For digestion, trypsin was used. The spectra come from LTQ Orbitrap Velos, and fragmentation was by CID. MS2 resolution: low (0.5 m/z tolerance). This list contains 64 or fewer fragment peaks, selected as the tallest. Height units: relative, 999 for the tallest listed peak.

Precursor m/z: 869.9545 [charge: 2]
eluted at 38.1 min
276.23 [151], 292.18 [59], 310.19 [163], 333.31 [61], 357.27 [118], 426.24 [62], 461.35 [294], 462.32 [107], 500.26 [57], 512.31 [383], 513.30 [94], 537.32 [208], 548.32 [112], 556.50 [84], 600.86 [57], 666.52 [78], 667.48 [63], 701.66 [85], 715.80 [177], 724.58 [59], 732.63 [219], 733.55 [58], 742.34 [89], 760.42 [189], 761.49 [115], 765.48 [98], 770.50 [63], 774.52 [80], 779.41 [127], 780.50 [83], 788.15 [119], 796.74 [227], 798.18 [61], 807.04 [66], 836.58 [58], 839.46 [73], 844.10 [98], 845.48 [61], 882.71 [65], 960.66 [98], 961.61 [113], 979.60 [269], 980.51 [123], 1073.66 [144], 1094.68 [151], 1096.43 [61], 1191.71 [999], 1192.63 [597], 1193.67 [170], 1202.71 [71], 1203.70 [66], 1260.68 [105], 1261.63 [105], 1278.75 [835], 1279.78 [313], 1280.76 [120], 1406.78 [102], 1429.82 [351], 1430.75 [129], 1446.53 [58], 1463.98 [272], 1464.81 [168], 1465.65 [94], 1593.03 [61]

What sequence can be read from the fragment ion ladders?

Taking the precursor at m/z 869.9545 with its charge of 2+, we get a neutral mass of 1737.894 Da.

Beginning at water plus a proton (19.018), read the y ions from the C-terminus:
y2 310.19: +291.17 = a gap (could be C(+57.02) + M, or K/Q + Y, in either order)
y4 537.32: +227.13 = a gap (could be A + R, or K/Q + V, or L/I + N, in either order)
y5 666.52: +129.20 = E
y6 779.41: +112.89 = L/I
y8 979.60: +200.19 = a gap (could be A + E, or L/I + S, or T + V, in either order)
y9 1094.68: +115.08 = D
y10 1191.71: +97.03 = P
y11 1278.75: +87.04 = S
y12 1406.78: +128.03 = K/Q
y13 1463.98: +57.20 = G
Remainder from the last y ion to MH+: 274.92 = a gap (could be C(+57.02) + D, or F + K/Q, or K/Q + M(+15.99), in either order)

Series: b; read from: N-terminus; start: a proton (1.007):
b2 276.23: +275.22 = a gap (could be C(+57.02) + D, or F + K/Q, or K/Q + M(+15.99), in either order)
b3 333.31: +57.08 = G
b4 461.35: +128.04 = K/Q
b5 548.32: +86.97 = S
b7 760.42: +212.10 = a gap (could be D + P, or L/I + V, in either order)
b9 960.66: +200.24 = a gap (could be A + E, or L/I + S, or T + V, in either order)
b10 1073.66: +113.00 = L/I
b11 1202.71: +129.05 = E
b13 1429.82: +227.11 = a gap (could be A + R, or K/Q + V, or L/I + N, in either order)
b14 1593.03: +163.21 = Y
Delta (MH+ - H2O - last b): 127.86 = K/Q

From these steps alone: <gap 275.22>G(K/Q)SPD<gap 200.24>LE<gap 227.11>Y(K/Q). I and L are not distinguished.

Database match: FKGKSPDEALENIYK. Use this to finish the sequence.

Gap 275.22 -> FK (275.163)
Gap 200.24 -> EA (200.080)
Gap 227.11 -> NI (227.127)
The whole peptide comes to 1737.894 Da, against 1737.894 measured.

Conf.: firm, 99%
Fragment annotation: 1191.71: y10 | 1278.75: y11 | 1192.63: y10 isotope | 1429.82: b13 | 1279.78: y11 isotope | 461.35: b4 | 1463.98: y13 | 979.60: y8 | 796.74: y14 2+ | 732.63: y13 2+ | 537.32: y4 | 760.42: b7 | 1464.81: y13 isotope | 310.19: y2 | 1094.68: y9 | 276.23: b2 | 1073.66: b10 | 1430.75: b13 isotope | 779.41: y6 | 980.51: y8 isotope | 961.61: y8-H2O | 548.32: b5 | 462.32: b4 isotope | 1260.68: y11-H2O | 1406.78: y12 | 960.66: b9 | 780.50: y6 isotope | 666.52: y5 | 1202.71: b11 | 1203.70: b11 isotope | 1593.03: b14 | 333.31: b3 | 292.18: y2-H2O